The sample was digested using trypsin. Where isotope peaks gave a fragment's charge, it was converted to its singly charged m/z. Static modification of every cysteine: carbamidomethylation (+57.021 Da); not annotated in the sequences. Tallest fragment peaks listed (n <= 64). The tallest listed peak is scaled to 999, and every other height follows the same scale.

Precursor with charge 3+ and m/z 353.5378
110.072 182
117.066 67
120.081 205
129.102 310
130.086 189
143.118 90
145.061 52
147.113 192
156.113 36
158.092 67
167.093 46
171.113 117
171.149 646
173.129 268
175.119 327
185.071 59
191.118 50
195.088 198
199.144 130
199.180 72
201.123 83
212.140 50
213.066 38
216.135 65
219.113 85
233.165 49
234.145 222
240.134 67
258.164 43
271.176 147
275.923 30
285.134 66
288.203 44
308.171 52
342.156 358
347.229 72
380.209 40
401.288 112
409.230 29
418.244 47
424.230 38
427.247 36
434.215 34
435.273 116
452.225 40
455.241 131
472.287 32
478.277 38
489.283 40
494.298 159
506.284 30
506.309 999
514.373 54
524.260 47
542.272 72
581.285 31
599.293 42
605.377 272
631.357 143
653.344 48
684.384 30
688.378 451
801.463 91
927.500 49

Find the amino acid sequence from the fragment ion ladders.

For the precursor at m/z 353.5378 in charge state 3+, the neutral mass is 1057.592 Da.

In the y series, reading runs from the C-terminus and begins at water plus a proton (19.018):
y1 147.113: +128.095 = K
y2 234.145: +87.032 = S
y3 347.229: +113.084 = L/I
y4 494.298: +147.069 = F
y5 631.357: +137.059 = H
y6 688.378: +57.021 = G
y7 801.463: +113.085 = L/I
Going from the last y ion to the whole peptide (MH+): 257.14 = a gap consistent with A + W, or E + K, or R + T

Together the steps give (257.14 Da)LGHFLSK, with each open stretch written as its mass. Read L as L or I.

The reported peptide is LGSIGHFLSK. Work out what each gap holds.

257.14 Da is LGS, whose residues add up to 257.138.
Total: 1057.592 Da calculated, 1057.592 Da from the precursor.

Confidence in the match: 99%
Fragment annotation: 147.11 [y1]; 234.15 [y2]; 347.23 [y3]; 494.30 [y4]; 631.36 [y5]; 688.38 [y6]; 801.46 [y7]; 171.11 [b2]; 129.10 [y1-18]; 130.09 [y1-17]; 216.14 [y2-18]; 927.50 [y9-18]; 240.13 [b3-18]; 143.12 [a2]; 308.17 [internal-IGH]; 342.16 [internal-GHF]; 455.24 [internal-IGHF]; 110.07 [imm(H)]; 120.08 [imm(F)]